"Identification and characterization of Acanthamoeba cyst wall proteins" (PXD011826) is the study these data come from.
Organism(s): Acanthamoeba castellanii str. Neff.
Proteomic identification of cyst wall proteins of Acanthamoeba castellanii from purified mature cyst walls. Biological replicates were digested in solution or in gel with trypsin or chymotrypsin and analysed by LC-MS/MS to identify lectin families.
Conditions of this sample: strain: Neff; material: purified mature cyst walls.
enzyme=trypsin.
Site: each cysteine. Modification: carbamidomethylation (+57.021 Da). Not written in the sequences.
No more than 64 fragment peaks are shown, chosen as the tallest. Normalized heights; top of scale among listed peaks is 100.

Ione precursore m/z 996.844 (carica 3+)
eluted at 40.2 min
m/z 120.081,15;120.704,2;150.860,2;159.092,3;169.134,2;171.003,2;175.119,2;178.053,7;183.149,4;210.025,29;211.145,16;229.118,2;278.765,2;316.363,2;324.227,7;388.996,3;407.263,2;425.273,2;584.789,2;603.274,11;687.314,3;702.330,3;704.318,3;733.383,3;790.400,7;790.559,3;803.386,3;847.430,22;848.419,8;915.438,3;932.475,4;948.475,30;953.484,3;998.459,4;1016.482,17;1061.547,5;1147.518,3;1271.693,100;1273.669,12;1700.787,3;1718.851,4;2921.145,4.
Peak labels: {"y1": 175.12, "y7": 733.38, "y8": 790.40, "y9": 847.43, "y10": 948.48, "y11": 1061.55, "y13": 1271.69, "b9": 915.44, "b10": 1016.48, "int PL-CO": 183.15, "int PL": 211.15, "int DI": 229.12, "int PLL": 324.23, "int PLLT": 425.27, "int PTGFAE": 603.27, "imm. F": 120.08, "imm. W": 159.09}
Putative IDs:
- LMGWAGADITPTGFAEVPLLTGGPTTTTGR (confidence 90%)
Modified residues: none
Calculated mass: 2987.5063 Da
Share of listed intensity explained: 69%
Bonds covered: 9 of 29
From protein: Hsp20/alpha crystallin superfamily protein (ACA1_390590, L8GQ10)
Position in protein: 23-52
Organism: Acanthamoeba castellanii
Neutral mass: 2987.510 Da
Residues whose order the peaks leave open: L1-I9, P11-V17, P18-L19, P24-G29